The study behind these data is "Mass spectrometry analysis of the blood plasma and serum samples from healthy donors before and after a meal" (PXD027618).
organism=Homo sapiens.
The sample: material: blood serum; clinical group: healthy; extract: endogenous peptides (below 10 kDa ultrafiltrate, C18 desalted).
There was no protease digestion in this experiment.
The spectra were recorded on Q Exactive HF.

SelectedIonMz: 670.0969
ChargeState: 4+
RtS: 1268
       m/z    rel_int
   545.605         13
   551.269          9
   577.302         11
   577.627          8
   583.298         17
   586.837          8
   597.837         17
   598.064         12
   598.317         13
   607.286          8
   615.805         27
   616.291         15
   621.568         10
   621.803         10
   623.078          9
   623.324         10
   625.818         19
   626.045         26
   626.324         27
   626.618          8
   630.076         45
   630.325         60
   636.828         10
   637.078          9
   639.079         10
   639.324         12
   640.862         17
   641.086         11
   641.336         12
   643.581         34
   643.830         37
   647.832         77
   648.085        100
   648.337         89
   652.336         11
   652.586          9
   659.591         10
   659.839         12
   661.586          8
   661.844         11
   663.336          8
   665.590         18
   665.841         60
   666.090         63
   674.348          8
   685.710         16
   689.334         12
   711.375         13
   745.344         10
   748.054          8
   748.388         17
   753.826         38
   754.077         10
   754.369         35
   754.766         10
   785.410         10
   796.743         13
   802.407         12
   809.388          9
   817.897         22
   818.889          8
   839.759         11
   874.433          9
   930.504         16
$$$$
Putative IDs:
1. RRRGETESEEFEKLKQKQQEAA: near certain
Modified residues: none
Chemical formula: C111H185N37O40
Theoretical neutral mass: 2676.3580 Da
Precursor error: +0.2 ppm
Matched intensity: 29%
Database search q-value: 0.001
Taxon: Homo sapiens
Observed mass: 2676.358 Da
Matched peaks: b13³⁺ = 545.605 | b9²⁺ = 551.269 | b14³⁺ = 583.298 | y15³⁺ = 598.317 | b10-NH3²⁺ = 607.286 | b10²⁺ = 615.805 | precursor-H2O⁴⁺ = 665.590 | precursor-NH3⁴⁺ = 665.841 | precursor-NH3⁴⁺ 13C = 666.090 | y6 = 674.348 | b11²⁺ = 689.334 | b17³⁺ = 711.375 | b12-NH3²⁺ = 745.344 | b18³⁺ = 754.077 | b19³⁺ = 796.743 | y7 = 802.407 | b13-NH3²⁺ = 809.388 | b13²⁺ = 817.897 | b20³⁺ = 839.759 | b14²⁺ = 874.433 | y8 = 930.504